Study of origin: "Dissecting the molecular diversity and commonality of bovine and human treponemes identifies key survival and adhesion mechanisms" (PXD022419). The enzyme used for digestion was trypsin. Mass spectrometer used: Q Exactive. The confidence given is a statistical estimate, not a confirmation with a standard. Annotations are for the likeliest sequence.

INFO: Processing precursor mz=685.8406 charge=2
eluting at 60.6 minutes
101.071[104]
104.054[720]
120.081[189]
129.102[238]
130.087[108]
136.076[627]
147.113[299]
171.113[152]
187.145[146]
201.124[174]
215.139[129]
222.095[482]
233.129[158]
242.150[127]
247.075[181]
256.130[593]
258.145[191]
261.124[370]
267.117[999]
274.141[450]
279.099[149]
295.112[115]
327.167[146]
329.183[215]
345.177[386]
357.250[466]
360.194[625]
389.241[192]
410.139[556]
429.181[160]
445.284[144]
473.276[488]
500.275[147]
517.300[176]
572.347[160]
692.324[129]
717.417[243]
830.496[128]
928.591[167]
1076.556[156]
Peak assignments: y1 +K 147.11; y3 +LE 389.24; y4 +Q 517.30; y6 +SI 717.42; y7 +L 830.50; b2 +MY 295.11; b3 +D 410.14; y1-H2O 129.10; y1-NH3 130.09; y2-H2O 258.15; y4-NH3 500.28; a2 267.12; internal LS 201.12; internal IQ 242.15; internal DM 247.08; internal YD 279.10; internal SIQ 329.18; imm Q 101.07; imm M 104.05; imm Y 136.08
Proposed sequence: MYDMLSIQLEK
Estimated probability: 99%
Modifications: none | Formula: C60H99N13O19S2 | Calculated monoisotopic mass: 1369.6622 Da | Explained intensity: 50% | Bonds covered: 7 of 10 | Source protein: Cyclic nucleotide-binding domain-containing protein (HMPREF9195_01483, A0AA87TEU2) | Residues: 318-328 | Precursor neutral mass: 1369.667 Da | Residues whose order the peaks leave open: M1-Y2, S6-I7, L9-E10
Probably mixed in: SSVAVPYVIVPLK, charge 2, m/z 686.42; its peaks: b3 274.14; b4 345.18; y3 357.25; y8 928.59